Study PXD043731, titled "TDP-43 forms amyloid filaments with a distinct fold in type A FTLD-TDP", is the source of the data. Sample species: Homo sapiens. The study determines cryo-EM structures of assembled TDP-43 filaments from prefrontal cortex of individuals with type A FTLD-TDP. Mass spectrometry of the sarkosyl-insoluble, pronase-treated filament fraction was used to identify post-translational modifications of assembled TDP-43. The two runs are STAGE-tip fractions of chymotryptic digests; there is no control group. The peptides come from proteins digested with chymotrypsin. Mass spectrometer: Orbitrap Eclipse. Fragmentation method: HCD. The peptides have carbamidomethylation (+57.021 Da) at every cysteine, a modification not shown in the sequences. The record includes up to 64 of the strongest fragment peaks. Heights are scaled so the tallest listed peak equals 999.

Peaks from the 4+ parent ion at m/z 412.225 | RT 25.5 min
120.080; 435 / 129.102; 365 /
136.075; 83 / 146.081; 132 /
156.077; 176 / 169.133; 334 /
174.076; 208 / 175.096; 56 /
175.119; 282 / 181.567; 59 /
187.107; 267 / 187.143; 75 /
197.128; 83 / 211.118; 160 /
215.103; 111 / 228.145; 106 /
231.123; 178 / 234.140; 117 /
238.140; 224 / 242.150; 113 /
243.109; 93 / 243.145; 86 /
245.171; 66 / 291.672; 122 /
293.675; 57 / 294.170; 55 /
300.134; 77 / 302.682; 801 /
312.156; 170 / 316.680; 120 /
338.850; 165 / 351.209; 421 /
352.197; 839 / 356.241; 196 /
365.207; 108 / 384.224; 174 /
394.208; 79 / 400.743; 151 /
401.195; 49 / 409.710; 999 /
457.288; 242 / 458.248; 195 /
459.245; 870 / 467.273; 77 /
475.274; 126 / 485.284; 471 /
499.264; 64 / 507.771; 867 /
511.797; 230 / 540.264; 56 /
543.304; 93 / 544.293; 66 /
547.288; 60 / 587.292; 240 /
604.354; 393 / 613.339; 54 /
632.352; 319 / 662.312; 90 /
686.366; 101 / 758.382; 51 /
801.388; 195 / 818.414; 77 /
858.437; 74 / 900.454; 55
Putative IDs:
- ARKEFPVDVEGSRR (confident, 99%)
Mods: none
Elemental formula: C70H116N24O22
Calculated mass: 1644.8696 Da
Explained intensity: 67%
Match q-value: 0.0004
Taxon: Homo sapiens
Precursor neutral mass: 1644.871 Da
Specificity: one end was not made by the enzyme
Residues whose order the peaks leave open: A1-R2, V9-E10, G11-R13
Matched peaks:
120.080; 435 "imm. F" / 129.102; 365 "unassigned" /
136.075; 83 "unassigned" / 146.081; 132 "unassigned" /
156.077; 176 "unassigned" / 169.133; 334 "PV-CO internal" /
174.076; 208 "unassigned" / 175.096; 56 "unassigned" /
175.119; 282 "y1" / 181.567; 59 "unassigned" /
187.107; 267 "VD-CO internal" / 187.143; 75 "unassigned" /
197.128; 83 "PV internal" / 211.118; 160 "b2-NH3" /
215.103; 111 "VD internal" / 228.145; 106 "b2" /
231.123; 178 "unassigned" / 234.140; 117 "b4-H2O^2" /
238.140; 224 "y4^2" / 242.150; 113 "unassigned" /
243.109; 93 "unassigned" / 243.145; 86 "b4^2" /
245.171; 66 "unassigned" / 291.672; 122 "unassigned" /
293.675; 57 "unassigned" / 294.170; 55 "unassigned" /
300.134; 77 "unassigned" / 302.682; 801 "unassigned" /
312.156; 170 "PVD internal" / 316.680; 120 "b5^2" /
338.850; 165 "y9^3" / 351.209; 421 "unassigned" /
352.197; 839 "y6^2" / 356.241; 196 "b3" /
365.207; 108 "b6^2" / 384.224; 174 "unassigned" /
394.208; 79 "unassigned" / 400.743; 151 "unassigned" /
401.195; 49 "y7-NH3^2" / 409.710; 999 "y7^2" /
457.288; 242 "a4" / 458.248; 195 "y4-NH3" /
459.245; 870 "y8^2" / 467.273; 77 "b4-H2O" /
475.274; 126 "y4" / 485.284; 471 "b4" /
499.264; 64 "unassigned" / 507.771; 867 "y9^2" /
511.797; 230 "unassigned" / 540.264; 56 "PVDVE internal" /
543.304; 93 "unassigned" / 544.293; 66 "unassigned" /
547.288; 60 "unassigned" / 587.292; 240 "y5-NH3" /
604.354; 393 "a5" / 613.339; 54 "unassigned" /
632.352; 319 "b5" / 662.312; 90 "unassigned" /
686.366; 101 "unassigned" / 758.382; 51 "unassigned" /
801.388; 195 "y7-NH3" / 818.414; 77 "y7" /
858.437; 74 "unassigned" / 900.454; 55 "y8-NH3"